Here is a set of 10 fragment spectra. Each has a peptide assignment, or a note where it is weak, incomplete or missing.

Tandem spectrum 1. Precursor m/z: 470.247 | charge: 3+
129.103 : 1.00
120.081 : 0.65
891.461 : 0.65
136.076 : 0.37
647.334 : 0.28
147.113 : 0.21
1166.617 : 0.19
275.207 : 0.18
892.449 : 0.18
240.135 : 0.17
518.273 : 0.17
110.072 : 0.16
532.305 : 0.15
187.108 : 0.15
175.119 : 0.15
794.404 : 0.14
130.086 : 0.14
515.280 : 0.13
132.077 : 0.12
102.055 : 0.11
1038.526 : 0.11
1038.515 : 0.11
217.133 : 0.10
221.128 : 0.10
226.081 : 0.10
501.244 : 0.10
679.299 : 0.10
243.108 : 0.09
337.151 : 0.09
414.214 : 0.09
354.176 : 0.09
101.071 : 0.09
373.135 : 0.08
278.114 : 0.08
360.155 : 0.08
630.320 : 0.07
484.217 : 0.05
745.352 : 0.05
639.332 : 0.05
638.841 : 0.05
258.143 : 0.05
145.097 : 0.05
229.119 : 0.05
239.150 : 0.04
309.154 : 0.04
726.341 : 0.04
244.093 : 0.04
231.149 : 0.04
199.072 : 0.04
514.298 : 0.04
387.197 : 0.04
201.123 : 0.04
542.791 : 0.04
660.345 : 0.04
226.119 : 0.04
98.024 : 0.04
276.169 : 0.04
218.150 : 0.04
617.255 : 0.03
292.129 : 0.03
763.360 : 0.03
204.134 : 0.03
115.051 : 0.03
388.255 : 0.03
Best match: NQKFPFDQEKK
Confidence: almost certain, 99%
Assigned peaks: {"y1": 147.113, "y2": 275.207, "y4": 532.305, "y5": 647.334, "y6": 794.404, "y7": 891.461, "y8": 1038.526, "y9": 1166.617, "b2": 243.108, "b4": 518.273, "y1-18": 129.103, "y1-17": 130.086, "y4-18": 514.298, "y4-17": 515.280, "y4-17(2+)": 258.143, "y10-18(2+)": 638.841, "y10-17(2+)": 639.332, "b2-17": 226.081, "b3-17": 354.176, "b4-17": 501.244, "internal DQ": 244.093, "internal KF": 276.169, "internal PFD": 360.155, "internal DQE": 373.135, "internal PFDQE": 617.255, "internal PFDQEK": 745.352, "immonium Q": 101.071, "immonium E": 102.055, "immonium F": 120.081}

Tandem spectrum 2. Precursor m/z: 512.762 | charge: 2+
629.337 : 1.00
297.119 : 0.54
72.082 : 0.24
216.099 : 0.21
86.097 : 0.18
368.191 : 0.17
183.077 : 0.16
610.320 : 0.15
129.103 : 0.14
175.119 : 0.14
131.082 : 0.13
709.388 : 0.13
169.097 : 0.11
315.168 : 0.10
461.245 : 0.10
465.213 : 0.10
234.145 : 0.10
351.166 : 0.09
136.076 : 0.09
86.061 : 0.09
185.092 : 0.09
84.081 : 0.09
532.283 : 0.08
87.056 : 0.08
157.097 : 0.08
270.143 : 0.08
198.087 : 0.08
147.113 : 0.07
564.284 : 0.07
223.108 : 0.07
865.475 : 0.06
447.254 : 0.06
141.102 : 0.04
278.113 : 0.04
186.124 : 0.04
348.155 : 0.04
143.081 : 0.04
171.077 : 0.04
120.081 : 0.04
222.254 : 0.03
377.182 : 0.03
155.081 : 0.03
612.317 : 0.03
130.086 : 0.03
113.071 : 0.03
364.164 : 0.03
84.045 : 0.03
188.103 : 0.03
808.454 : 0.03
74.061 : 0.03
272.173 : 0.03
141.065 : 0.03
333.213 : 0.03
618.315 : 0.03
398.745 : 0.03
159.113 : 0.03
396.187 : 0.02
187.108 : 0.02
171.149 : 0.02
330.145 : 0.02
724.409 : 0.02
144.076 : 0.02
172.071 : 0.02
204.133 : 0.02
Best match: [Gln->pyro-Glu]-QANVPATGGAR
Confidence: almost certain, 99%
Assigned peaks: {"y1": 175.119, "y5": 461.245, "y6": 532.283, "y7": 629.337, "y7(2+)": 315.168, "b2": 183.077, "b3": 297.119, "b4": 396.187, "b6": 564.284, "y7-17": 612.317, "a1": 84.045, "a2": 155.081, "a4": 368.191, "internal PA-28": 141.102, "internal PA": 169.097, "internal TGG-18": 198.087, "internal TGG": 216.099, "internal PAT": 270.143, "immonium V": 72.082, "immonium T": 74.061, "immonium N": 87.056}

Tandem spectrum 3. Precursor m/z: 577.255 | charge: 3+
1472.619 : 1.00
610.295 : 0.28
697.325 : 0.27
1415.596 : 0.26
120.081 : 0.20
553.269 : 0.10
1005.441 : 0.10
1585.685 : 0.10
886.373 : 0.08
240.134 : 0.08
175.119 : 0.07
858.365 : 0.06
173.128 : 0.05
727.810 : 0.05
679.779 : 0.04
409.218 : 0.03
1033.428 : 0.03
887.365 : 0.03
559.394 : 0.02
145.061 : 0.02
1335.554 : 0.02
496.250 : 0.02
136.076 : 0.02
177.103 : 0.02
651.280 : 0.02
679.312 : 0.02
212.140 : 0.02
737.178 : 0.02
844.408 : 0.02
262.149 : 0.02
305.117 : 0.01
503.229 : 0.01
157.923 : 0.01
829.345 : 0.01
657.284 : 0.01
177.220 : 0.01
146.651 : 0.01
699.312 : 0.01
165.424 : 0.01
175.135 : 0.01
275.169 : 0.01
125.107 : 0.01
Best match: EKNMSTQEGYQLGNM
Confidence: about even, 60%
Assigned peaks: {"y13": 1472.619, "b4": 503.229, "b9": 1005.441, "b2-18": 240.134, "immonium Y": 136.076}

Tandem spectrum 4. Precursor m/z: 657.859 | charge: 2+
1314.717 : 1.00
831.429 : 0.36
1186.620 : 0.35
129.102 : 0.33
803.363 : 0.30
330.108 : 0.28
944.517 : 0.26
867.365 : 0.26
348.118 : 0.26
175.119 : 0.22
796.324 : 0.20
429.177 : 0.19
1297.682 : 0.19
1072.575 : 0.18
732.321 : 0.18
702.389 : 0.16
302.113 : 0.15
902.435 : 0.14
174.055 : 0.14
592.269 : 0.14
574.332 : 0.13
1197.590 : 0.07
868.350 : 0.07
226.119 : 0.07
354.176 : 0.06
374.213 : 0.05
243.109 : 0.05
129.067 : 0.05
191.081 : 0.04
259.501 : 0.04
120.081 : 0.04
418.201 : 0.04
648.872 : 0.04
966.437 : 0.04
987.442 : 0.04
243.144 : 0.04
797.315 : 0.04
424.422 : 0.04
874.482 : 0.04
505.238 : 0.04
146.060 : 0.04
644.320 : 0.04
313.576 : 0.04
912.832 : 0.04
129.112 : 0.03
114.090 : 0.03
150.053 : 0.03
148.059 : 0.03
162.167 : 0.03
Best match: KNQLEQSIQAR
Confidence: almost certain, 99%
Assigned peaks: {"y1": 175.119, "y3": 374.213, "y5": 574.332, "y6": 702.389, "y7": 831.429, "y8": 944.517, "y9": 1072.575, "y10": 1186.620, "b2": 243.144, "b2-17": 226.119, "b3-17": 354.176, "p": 1314.717}

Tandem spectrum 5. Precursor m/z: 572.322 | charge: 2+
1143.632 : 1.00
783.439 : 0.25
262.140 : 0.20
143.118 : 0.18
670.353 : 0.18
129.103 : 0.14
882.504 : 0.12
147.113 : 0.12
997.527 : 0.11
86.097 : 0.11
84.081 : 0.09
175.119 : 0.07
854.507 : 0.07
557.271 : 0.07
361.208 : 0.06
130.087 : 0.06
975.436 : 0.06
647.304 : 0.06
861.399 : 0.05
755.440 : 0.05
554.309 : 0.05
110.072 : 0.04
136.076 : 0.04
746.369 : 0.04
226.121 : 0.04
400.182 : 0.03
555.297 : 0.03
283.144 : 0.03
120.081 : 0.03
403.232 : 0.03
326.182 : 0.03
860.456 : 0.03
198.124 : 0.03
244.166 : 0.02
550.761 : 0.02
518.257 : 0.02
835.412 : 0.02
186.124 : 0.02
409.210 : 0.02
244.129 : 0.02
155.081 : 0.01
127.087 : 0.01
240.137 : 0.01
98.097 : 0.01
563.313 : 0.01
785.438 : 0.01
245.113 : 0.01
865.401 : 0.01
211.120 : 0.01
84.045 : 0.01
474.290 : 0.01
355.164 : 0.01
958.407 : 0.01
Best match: ARAEEILVDK
Confidence: almost certain, 99%
Assigned peaks: {"y1": 147.113, "y2": 262.140, "y3": 361.208, "y4": 474.290, "b5": 557.271, "b6": 670.353, "b7": 783.439, "b8": 882.504, "b9": 997.527, "y1-18": 129.103, "y1-17": 130.087, "y2-18": 244.129, "y2-17": 245.113, "b2-17": 211.120, "a7": 755.440, "a8": 854.507, "p-18(2+)": 563.313, "p": 1143.632, "immonium E-18": 84.045, "immonium K-17": 84.081, "immonium L/I": 86.097}

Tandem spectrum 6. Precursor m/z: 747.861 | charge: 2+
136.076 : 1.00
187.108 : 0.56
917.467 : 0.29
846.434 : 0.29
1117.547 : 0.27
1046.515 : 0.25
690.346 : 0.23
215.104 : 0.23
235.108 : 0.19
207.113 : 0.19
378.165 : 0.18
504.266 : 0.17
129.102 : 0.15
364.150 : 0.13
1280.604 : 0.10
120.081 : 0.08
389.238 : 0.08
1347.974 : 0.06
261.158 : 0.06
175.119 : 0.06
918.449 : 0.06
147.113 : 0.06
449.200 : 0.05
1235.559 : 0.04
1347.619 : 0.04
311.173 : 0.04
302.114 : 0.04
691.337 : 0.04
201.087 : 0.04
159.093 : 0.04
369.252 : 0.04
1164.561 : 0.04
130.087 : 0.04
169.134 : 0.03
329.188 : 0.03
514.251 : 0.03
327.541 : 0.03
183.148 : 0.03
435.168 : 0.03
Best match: DVYAEAGVWDLEK
Confidence: almost certain, 99%
Assigned peaks: {"y1": 147.113, "y3": 389.238, "y4": 504.266, "y5": 690.346, "y7": 846.434, "y8": 917.467, "y9": 1046.515, "y10": 1117.547, "y11": 1280.604, "b2": 215.104, "b3": 378.165, "b4": 449.200, "y1-18": 129.102, "y1-17": 130.087, "a2": 187.108, "internal AE": 201.087, "internal YA-28": 207.113, "internal YA": 235.108, "internal WD": 302.114, "internal YAE": 364.150, "immonium Y": 136.076, "immonium W": 159.093}

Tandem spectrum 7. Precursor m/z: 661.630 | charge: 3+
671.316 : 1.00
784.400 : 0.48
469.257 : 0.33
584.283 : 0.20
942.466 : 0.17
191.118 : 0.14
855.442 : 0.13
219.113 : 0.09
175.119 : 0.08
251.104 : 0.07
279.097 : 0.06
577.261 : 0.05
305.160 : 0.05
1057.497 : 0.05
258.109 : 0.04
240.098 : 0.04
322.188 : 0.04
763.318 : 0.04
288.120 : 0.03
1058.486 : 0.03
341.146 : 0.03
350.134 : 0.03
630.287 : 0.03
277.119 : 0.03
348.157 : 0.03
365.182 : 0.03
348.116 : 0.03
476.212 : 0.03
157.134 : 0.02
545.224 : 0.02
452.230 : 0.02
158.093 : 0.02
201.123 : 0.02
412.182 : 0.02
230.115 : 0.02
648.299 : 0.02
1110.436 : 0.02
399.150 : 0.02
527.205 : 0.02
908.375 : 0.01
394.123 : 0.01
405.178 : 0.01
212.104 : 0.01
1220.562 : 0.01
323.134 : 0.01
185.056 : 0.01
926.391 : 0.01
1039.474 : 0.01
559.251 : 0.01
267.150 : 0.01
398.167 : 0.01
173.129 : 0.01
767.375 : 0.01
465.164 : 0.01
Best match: AFEQTADYDSAISDFFR
Confidence: almost certain, 99%
Assigned peaks: {"y1": 175.119, "y2": 322.188, "y3": 469.257, "y4": 584.283, "y5": 671.316, "y6": 784.400, "y7": 855.442, "y8": 942.466, "y9": 1057.497, "y10": 1220.562, "b2": 219.113, "b3": 348.157, "b4": 476.212, "b5": 577.261, "b6": 648.299, "b8": 926.391, "y1-17": 158.093, "y2-17": 305.160, "y3-17": 452.230, "y6-17": 767.375, "b5-18": 559.251, "b6-18": 630.287, "b8-18": 908.375, "b10-18": 1110.436, "a2": 191.118, "internal IS-28": 173.129, "internal IS": 201.123, "internal QT-18": 212.104, "internal QT": 230.115, "internal EQ-18": 240.098, "internal DY-28": 251.104, "internal EQ": 258.109, "internal FE": 277.119, "internal DY": 279.097, "internal TAD": 288.120, "internal ADY": 350.134, "internal DYD": 394.123, "internal FEQ": 405.178, "internal ADYD": 465.164}

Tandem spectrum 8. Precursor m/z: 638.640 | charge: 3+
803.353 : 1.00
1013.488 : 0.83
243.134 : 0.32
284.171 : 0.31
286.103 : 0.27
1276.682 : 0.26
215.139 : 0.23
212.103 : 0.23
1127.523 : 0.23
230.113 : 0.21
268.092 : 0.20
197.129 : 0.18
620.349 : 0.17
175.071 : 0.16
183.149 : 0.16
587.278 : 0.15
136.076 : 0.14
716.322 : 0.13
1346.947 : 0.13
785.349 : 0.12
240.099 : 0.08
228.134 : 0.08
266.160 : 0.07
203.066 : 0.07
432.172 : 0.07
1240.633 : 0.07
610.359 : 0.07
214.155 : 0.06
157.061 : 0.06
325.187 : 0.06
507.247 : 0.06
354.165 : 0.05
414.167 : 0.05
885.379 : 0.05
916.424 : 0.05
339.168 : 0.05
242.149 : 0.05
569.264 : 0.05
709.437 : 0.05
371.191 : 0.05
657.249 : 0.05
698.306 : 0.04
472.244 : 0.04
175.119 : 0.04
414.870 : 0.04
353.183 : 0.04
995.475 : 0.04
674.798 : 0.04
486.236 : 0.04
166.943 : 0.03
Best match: DSTQIEINPLSETSDHK
Confidence: almost certain, 99%
Assigned peaks: {"y2": 284.171, "y4": 486.236, "y5": 587.278, "y6": 716.322, "y7": 803.353, "y8": 916.424, "y9": 1013.488, "y9(2+)": 507.247, "y10": 1127.523, "b2": 203.066, "b4": 432.172, "y2-18": 266.160, "y5-18": 569.264, "y6-18": 698.306, "y7-18": 785.349, "y9-18": 995.475, "b3-18": 286.103, "b4-18": 414.167, "a2": 175.071, "internal NP": 212.103, "internal QI-28": 214.155, "internal IE-28": 215.139, "internal IN": 228.134, "internal TQ": 230.113, "internal QI": 242.149, "internal IE": 243.134, "internal INP": 325.187, "internal QIE-18": 353.183, "internal QIE": 371.191}

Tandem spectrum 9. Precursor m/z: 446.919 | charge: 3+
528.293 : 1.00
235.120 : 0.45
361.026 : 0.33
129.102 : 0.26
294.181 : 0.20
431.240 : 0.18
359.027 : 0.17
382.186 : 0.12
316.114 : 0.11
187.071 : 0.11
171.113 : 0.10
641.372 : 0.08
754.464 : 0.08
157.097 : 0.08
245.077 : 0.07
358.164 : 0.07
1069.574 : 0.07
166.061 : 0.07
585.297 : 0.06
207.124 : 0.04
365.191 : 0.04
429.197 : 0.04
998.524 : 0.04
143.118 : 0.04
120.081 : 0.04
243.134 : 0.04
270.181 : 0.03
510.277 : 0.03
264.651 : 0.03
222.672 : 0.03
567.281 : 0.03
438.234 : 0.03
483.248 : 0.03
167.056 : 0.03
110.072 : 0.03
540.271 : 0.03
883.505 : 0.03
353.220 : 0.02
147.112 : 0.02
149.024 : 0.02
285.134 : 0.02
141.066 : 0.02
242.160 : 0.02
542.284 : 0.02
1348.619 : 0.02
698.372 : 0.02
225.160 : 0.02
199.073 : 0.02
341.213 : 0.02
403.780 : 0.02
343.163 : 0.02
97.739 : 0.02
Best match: LGVADELIPHFK
Confidence: almost certain, 99%
Assigned peaks: {"y1": 147.112, "y2": 294.181, "y3": 431.240, "y4": 528.293, "y4(2+)": 264.651, "y5": 641.372, "y6": 754.464, "y7": 883.505, "y8": 998.524, "y9": 1069.574, "b2": 171.113, "b3": 270.181, "b4": 341.213, "b6": 585.297, "b7": 698.372, "y1-18": 129.102, "b5-18": 438.234, "b6-18": 567.281, "a2": 143.118, "internal GV": 157.097, "internal AD": 187.071, "internal PH-28": 207.124, "internal PH": 235.120, "internal EL": 243.134, "internal DE": 245.077, "internal HF": 285.134, "internal ADE": 316.114, "internal GVAD": 343.163, "internal PHF": 382.186, "internal ADEL": 429.197, "immonium H": 110.072, "immonium F": 120.081}

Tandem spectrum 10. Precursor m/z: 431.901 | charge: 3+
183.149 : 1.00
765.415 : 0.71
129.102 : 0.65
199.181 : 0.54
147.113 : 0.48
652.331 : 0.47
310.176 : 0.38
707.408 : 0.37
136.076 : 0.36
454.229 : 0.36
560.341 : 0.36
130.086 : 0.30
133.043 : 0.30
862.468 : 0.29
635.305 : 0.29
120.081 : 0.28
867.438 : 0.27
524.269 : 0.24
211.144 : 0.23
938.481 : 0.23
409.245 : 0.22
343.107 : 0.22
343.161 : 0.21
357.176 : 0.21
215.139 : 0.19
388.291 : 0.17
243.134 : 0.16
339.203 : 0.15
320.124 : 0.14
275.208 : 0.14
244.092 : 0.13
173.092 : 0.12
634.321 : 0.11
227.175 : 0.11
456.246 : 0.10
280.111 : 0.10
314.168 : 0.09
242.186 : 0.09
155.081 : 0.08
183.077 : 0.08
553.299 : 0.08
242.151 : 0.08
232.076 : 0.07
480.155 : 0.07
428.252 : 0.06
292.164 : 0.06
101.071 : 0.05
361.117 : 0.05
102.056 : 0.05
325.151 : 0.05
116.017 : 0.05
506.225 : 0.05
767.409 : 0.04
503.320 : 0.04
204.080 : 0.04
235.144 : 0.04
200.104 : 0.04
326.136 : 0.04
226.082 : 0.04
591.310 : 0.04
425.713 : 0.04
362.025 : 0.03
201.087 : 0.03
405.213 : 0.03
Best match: LLEAC[Carbamidomethyl]FGDLKK
Confidence: almost certain, 99%
Assigned peaks: {"y1": 147.113, "y2": 275.208, "y3": 388.291, "y4": 503.320, "y5": 560.341, "y6": 707.408, "y7": 867.438, "y8": 938.481, "b2": 227.175, "y1-18": 129.102, "y1-17": 130.086, "y7-17(2+)": 425.713, "b4-18": 409.245, "a2": 199.181, "internal FGD": 320.124, "internal EAC[Carbamidomethyl]-18": 343.107, "internal EAC[Carbamidomethyl]": 361.117, "internal C[Carbamidomethyl]FGD": 480.155, "immonium E": 102.056, "immonium F": 120.081, "immonium C(cam)": 133.043}

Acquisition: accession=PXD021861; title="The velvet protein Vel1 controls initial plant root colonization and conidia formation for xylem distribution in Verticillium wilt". Sample: Verticillium dahliae JR2. Proteolysis: trypsin. Spectra from Q Exactive HF. Fragments with a clear isotope pattern were recalculated as singly charged ions.